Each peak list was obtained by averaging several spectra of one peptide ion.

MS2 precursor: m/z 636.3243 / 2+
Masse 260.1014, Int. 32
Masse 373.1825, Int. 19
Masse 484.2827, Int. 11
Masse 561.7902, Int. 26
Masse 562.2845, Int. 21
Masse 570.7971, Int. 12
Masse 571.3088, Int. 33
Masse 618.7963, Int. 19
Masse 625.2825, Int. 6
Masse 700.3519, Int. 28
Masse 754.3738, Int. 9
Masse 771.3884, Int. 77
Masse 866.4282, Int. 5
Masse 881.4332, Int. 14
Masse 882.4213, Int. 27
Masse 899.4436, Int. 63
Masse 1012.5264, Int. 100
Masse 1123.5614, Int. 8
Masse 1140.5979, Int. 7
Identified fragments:
mz,ion
484.2827,y4
571.3088,y5 +S
700.3519,y6 +E
771.3884,y7 +A
899.4436,y8 +Q
1012.5264,y9 +L
1140.5979,y10 +Q
570.7971,y10²⁺
260.1014,b2 +MQ
373.1825,b3 +L
754.3738,y7-NH3
881.4332,y8-H2O
882.4213,y8-NH3
1123.5614,y10-NH3
561.7902,y10-H2O²⁺
562.2845,y10-NH3²⁺
Interpretation: MQLQAESHSLK
Match confidence: almost certain
PTMs: none; Elemental formula: C53H90N16O18S

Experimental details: Origin (species): Zea mays. Ion dissociation was performed by CID.